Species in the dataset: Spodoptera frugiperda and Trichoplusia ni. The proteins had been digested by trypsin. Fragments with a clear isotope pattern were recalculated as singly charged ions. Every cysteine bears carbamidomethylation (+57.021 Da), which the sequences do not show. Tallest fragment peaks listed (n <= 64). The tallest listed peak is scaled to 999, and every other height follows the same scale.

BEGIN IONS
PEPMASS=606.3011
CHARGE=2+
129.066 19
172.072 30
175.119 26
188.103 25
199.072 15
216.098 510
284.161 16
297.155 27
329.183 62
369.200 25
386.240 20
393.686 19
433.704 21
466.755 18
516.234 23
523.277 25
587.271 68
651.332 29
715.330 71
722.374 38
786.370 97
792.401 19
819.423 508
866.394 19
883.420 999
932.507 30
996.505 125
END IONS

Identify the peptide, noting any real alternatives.
- TNLPAQAM(+15.99)GHR: 99%

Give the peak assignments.
* 175.12 = y1
* 188.10 = a2
* 199.07 = b2-NH3
* 216.10 = b2
* 297.16 = internal PAQ
* 329.18 = b3
* 369.20 = y3
* 393.69 = y7^2
* 433.70 = y8-NH3^2
* 516.23 = y4
* 523.28 = y5-CH4SO
* 587.27 = y5
* 651.33 = y6-CH4SO
* 715.33 = y6
* 722.37 = y7-CH4SO
* 786.37 = y7
* 819.42 = y8-CH4SO
* 866.39 = y8-NH3
* 883.42 = y8
* 932.51 = y9-CH4SO
* 996.51 = y9

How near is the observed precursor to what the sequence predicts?
By calculation the m/z is 606.3011, which means an error of 0.0 ppm.

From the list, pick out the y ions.
y1, y3, y4, y5, y6, y7, y8 and y9.

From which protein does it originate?
Large ribosomal subunit protein eL33 (LOC113493012, A0A7E5VE68, Trichoplusia ni), residues 139 to 149.

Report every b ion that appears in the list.
b2 and b3.